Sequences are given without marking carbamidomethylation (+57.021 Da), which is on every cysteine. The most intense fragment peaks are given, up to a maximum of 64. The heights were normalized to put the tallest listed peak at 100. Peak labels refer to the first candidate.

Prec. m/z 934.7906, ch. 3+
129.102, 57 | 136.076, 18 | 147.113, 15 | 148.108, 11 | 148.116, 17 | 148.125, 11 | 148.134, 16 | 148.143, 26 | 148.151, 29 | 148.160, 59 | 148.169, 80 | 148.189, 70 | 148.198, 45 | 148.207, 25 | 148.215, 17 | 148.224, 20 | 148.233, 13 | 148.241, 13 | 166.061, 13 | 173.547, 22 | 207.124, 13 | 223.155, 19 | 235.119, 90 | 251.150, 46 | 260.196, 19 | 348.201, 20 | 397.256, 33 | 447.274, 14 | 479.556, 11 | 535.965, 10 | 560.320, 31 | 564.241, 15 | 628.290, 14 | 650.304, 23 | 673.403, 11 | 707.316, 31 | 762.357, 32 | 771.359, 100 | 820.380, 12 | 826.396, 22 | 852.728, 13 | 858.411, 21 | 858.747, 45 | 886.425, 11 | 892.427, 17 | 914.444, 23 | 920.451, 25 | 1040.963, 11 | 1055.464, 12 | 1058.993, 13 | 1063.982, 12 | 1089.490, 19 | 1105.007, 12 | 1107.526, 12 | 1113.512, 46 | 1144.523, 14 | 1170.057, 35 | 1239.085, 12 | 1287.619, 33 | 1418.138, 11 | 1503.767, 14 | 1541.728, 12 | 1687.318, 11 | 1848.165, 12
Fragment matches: y1 +K 147.113, y2 +I 260.196, y3 +H 397.256, y4 +Y 560.320, y5 +L 673.403, y8 +E[Cation:Ca]CL 1113.512, y12 1541.728, y12++ 771.359, y17++ 1063.982, y19++ +LV 1170.057, y21+++ +PH 858.411, y1-H2O 129.102, y12-H2O++ 762.357, y17-NH3++ 1055.464, y18-NH3++ 1105.007, int PHL 348.201, int PHLV 447.274, imm. Y 136.076, y21+++ isotope 858.747
ID: KTPHLVNLNEDPLMSECLLYHIK with a calcium ion in place of two protons (+37.947 Da); the site is not settled - toss-up

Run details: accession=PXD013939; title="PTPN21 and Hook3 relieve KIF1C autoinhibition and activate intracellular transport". Source organism: Homo sapiens. Sample details: material: purified recombinant KIF1C-GFP; treatment: none (KIF1C alone); salt: 150 mM NaCl. Protein digestion was performed with trypsin. Instrument used: Orbitrap Fusion.